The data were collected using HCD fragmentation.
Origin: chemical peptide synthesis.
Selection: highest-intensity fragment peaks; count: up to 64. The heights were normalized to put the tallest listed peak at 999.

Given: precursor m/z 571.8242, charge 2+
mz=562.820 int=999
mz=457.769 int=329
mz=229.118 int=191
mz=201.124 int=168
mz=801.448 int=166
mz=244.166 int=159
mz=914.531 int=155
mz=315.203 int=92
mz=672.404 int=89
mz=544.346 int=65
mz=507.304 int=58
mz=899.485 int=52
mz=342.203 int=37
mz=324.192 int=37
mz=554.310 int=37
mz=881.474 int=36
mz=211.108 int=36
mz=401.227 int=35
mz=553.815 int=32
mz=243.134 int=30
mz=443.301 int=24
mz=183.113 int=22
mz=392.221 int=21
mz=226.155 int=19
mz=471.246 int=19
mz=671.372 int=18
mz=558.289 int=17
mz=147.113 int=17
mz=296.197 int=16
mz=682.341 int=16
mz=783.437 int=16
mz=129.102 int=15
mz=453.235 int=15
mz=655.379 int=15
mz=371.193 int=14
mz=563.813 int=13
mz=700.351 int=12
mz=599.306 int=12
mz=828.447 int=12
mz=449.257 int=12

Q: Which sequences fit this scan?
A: EVIEQTKAPK, probability 0.99

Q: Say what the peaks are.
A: 147.113 = y1 | 244.166 = y2 | 315.203 = y3 | 443.301 = y4 | 544.346 = y5 | 672.404 = y6 | 801.448 = y7 | 401.227 = y7²⁺ | 914.531 = y8 | 457.769 = y8²⁺ | 507.304 = y9²⁺ | 229.118 = b2 | 342.203 = b3 | 471.246 = b4 | 599.306 = b5 | 700.351 = b6 | 828.447 = b7 | 899.485 = b8 | 129.102 = y1-H2O | 226.155 = y2-H2O | 655.379 = y6-NH3 | 783.437 = y7-H2O | 392.221 = y7-H2O²⁺ | 449.257 = y8-NH3²⁺ | 211.108 = b2-H2O | 324.192 = b3-H2O | 453.235 = b4-H2O | 682.341 = b6-H2O | 881.474 = b8-H2O | 201.124 = a2 | 562.820 = prec-H2O²⁺ | 243.134 = int. IE | 371.193 = int. IEQ

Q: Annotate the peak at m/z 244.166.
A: The signal at m/z 244.166 is annotated y2: the last 2 residues (PK), charge 1+.

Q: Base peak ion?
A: Identity of m/z 562.820: prec-H2O²⁺ - the whole peptide after loss of water.

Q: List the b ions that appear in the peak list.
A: b2, b3, b4, b5, b6, b7 and b8.